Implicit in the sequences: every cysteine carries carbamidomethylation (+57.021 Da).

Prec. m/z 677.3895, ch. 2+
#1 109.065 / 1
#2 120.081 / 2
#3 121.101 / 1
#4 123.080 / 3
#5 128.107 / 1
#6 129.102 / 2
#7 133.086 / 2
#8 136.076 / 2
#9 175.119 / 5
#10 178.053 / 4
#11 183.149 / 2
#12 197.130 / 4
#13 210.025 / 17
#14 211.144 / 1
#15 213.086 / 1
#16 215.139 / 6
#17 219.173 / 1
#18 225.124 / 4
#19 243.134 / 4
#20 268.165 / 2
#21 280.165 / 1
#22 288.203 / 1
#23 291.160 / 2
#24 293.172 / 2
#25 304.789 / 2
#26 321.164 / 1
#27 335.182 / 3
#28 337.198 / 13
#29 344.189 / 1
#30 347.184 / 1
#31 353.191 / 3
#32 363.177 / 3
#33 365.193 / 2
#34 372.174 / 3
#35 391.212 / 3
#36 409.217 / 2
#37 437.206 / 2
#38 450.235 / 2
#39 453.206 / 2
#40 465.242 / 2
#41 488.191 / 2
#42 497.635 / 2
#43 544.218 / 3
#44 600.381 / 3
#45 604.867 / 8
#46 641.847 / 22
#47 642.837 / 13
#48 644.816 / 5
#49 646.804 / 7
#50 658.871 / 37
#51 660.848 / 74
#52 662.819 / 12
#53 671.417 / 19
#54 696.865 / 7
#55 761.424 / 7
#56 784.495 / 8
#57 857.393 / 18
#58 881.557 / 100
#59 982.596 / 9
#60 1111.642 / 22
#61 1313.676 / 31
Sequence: ELETPLAQALLR - near certain
Formula: C60H104N16O19
Calculated monoisotopic mass: 1352.7664 Da
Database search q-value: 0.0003
Source protein: Clp R domain-containing protein (CHLRE_11g467575v5, A0A2K3D7B7)
Protein positions: 926-937
Taxon: Chlamydomonas reinhardtii
Neutral mass: 1352.764 Da
Fragment annotation: [(175.119, "y1"), (288.203, "y2"), (600.381, "y5"), (671.417, "y6"), (784.495, "y7"), (881.557, "y8"), (982.596, "y9"), (1111.642, "y10"), (243.134, "b2"), (372.174, "b3"), (225.124, "b2-H2O"), (215.139, "a2")]

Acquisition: Sample origin: Chlamydomonas reinhardtii. Experimental condition: material: isolated lipid droplets; treatment: nitrogen starvation; genotype: wild type. Digested with trypsin. The spectra were recorded on Q Exactive HF.